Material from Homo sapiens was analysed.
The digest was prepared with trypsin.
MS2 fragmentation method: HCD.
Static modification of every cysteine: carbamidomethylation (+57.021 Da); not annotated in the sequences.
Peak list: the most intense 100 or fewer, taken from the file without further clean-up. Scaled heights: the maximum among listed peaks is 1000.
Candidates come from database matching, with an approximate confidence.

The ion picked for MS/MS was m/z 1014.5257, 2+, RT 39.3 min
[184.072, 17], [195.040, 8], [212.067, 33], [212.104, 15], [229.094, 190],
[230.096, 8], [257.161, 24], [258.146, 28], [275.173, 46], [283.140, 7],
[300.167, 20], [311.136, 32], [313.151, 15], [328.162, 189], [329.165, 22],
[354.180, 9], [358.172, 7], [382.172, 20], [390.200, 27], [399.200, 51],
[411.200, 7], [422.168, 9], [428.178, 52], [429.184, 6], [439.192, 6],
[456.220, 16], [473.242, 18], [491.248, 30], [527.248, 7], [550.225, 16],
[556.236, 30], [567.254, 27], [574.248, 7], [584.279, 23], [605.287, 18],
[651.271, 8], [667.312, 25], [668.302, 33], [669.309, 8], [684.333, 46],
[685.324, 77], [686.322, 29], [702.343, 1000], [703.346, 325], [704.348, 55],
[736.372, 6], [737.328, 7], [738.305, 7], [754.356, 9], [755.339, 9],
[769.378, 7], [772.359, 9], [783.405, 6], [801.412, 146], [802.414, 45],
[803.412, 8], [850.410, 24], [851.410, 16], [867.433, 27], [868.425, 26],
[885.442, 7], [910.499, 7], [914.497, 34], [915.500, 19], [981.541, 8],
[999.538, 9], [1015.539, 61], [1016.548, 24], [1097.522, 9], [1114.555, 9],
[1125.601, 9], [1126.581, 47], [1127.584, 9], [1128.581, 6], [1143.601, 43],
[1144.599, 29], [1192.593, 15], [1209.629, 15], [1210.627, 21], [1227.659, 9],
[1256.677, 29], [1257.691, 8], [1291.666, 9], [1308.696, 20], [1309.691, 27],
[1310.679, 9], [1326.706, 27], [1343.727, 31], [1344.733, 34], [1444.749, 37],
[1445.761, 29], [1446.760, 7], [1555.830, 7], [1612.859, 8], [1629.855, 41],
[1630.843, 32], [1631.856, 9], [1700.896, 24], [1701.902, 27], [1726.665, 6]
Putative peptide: NNVAGQTSIQTLVPNTDQK
Confidence: 99%
Chemical formula: C84H142N26O32; Calculated monoisotopic mass: 2027.0283 Da; Precursor mass error: +4.2 ppm; Intensity explained: 90%; Bonds covered: 15 of 18; Protein: Caspase-5 (CASP5, P51878); Residues the ladder does not order: Q10-T11, Q18-K19
Fragment ions:
ion	m/z
y2+	275.173
y3+	390.200
y4+	491.248
y5+	605.287
y6+	702.343
y7+	801.412
y8+	914.497
y10+	1143.601
y11+	1256.677
y12+	1343.727
y13+	1444.749
y15+	1629.855
y16+	1700.896
b2+	229.094
b3+	328.162
b4+	399.200
b5+	456.220
b6+	584.279
b7+	685.324
b8+	772.359
b9+	885.442
b11+	1114.555
b13+	1326.706
y2-H2O+	257.161
y2-NH3+	258.146
y4-H2O+	473.242
y6-H2O+	684.333
y7-H2O+	783.405
y10-H2O+	1125.601
y10-NH3+	1126.581
b2-NH3+	212.067
b3-NH3+	311.136
b4-NH3+	382.172
b5-NH3+	439.192
b6-NH3+	567.254
b7-H2O+	667.312
b7-NH3+	668.302
b8-H2O+	754.356
b8-NH3+	755.339
b9-H2O+	867.433
b9-NH3+	868.425
b11-NH3+	1097.522
b12-H2O+	1209.629
b13-H2O+	1308.696
b13-NH3+	1309.691
a3+	300.167
internal PN	212.104
internal PNT	313.151
internal AGQT	358.172
internal PNTD	428.178
internal PNTDQ	556.236
b2+ iso1	230.096
b3+ iso1	329.165
internal PNTD iso1	429.184
b7-NH3+ iso1	669.309
b7+ iso1	686.322
y6+ iso1	703.346
y6+ iso2	704.348
y7+ iso1	802.414
y7+ iso2	803.412
y8+ iso1	915.500
y10-NH3+ iso1	1127.584
y10-NH3+ iso2	1128.581
y10+ iso1	1144.599
b12-H2O+ iso1	1210.627
y12+ iso1	1344.733
y13+ iso1	1445.761
y13+ iso2	1446.760
y16+ iso1	1701.902